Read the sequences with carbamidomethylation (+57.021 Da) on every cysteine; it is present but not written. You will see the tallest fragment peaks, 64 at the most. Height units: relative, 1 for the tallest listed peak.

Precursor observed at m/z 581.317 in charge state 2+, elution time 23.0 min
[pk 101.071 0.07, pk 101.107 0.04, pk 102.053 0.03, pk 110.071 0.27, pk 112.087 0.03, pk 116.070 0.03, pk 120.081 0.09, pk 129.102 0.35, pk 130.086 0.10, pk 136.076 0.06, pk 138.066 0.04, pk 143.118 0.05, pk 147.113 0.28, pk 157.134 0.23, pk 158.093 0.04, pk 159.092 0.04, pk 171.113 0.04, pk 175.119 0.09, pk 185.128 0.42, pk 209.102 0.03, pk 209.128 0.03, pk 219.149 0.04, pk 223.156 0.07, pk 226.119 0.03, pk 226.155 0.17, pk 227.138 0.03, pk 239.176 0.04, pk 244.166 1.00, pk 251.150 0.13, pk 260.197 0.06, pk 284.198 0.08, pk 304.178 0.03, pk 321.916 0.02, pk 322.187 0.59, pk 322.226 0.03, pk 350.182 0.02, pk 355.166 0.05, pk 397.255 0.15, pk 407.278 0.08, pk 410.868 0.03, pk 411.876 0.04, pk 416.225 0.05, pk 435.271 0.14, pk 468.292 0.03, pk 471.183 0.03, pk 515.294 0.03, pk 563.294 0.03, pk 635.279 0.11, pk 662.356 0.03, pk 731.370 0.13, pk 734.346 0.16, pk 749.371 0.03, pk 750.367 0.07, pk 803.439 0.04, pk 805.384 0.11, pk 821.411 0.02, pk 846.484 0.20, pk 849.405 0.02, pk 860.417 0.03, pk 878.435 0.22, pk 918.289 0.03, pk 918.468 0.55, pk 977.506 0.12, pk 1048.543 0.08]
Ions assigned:
147.113 y(1) +K
244.166 y(2) +P
515.294 y(4) +RD
731.370 y(6) +SE
878.435 y(7) +F
977.506 y(8) +V
1048.543 y(9) +A
185.128 b(2) +IA
284.198 b(3) +V
803.439 b(7)
918.468 b(8) +D
129.102 y(1)-H2O
130.086 y(1)-NH3
226.155 y(2)-H2O
227.138 y(2)-NH3
157.134 a(2)
143.118 int(AV-CO)
171.113 int(AV)
101.107 imm(K)
112.087 imm(R-NH3)
120.081 imm(F)
Candidate: IAVFSERDPK (0.99)
Formula: C52H84N14O16 | Cleavages seen: 8 of 9 | From protein: Glyceraldehyde-3-phosphate dehydrogenase (R4J9E2) | Protein positions: 71-80 | Precursor neutral mass: 1160.619 Da | Stretches of unproven order: S5-E6

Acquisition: The protease here was trypsin. Fragmentation by HCD; spectra measured on Q Exactive Plus.